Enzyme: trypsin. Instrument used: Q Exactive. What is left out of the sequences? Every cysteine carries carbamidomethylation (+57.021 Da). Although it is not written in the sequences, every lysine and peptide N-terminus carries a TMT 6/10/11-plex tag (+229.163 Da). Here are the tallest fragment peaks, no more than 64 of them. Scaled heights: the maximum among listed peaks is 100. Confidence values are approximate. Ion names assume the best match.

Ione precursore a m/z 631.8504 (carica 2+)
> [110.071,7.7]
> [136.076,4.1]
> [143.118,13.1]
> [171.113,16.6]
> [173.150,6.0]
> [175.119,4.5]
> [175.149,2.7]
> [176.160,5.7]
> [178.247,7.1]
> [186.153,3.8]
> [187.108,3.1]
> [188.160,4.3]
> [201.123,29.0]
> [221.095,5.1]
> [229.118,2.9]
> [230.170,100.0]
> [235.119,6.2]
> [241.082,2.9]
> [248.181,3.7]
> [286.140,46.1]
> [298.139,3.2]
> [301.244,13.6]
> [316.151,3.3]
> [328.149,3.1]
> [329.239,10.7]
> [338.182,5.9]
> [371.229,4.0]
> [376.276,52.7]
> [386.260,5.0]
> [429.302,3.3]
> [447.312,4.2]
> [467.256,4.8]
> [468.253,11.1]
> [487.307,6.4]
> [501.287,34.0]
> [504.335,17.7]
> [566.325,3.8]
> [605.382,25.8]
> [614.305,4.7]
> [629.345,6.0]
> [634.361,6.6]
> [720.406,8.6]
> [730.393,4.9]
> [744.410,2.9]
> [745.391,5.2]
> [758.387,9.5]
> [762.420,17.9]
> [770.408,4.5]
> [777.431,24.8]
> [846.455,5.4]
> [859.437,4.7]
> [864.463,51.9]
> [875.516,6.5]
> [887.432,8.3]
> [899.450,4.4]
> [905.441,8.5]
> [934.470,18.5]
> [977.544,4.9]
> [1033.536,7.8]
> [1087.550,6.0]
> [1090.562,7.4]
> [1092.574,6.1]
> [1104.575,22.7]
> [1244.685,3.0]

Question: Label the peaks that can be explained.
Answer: [(230.17, "cleaved tag"), (301.24, "a1"), (329.24, "b1"), (376.28, "y1"), (386.26, "b2"), (487.31, "y2-18"), (501.29, "b3"), (629.35, "b4"), (634.36, "y3"), (730.39, "a5"), (744.41, "y4-18"), (745.39, "y4-17"), (758.39, "b5"), (762.42, "y4"), (859.44, "y5-18"), (887.43, "b6"), (934.47, "y6")]

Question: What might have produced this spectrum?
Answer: VGDQEEK [99%]

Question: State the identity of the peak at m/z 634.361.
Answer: m/z: 634.361 | Ion: y3 | Description: the last 3 residues (EEK), charge 1+

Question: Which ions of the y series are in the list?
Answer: y1, y3, y4 and y6.

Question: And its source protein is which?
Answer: Protein arginine N-methyltransferase 6 (PRMT6, Q96LA8), residues 361 to 367.

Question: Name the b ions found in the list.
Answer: b1, b2, b3, b4, b5 and b6.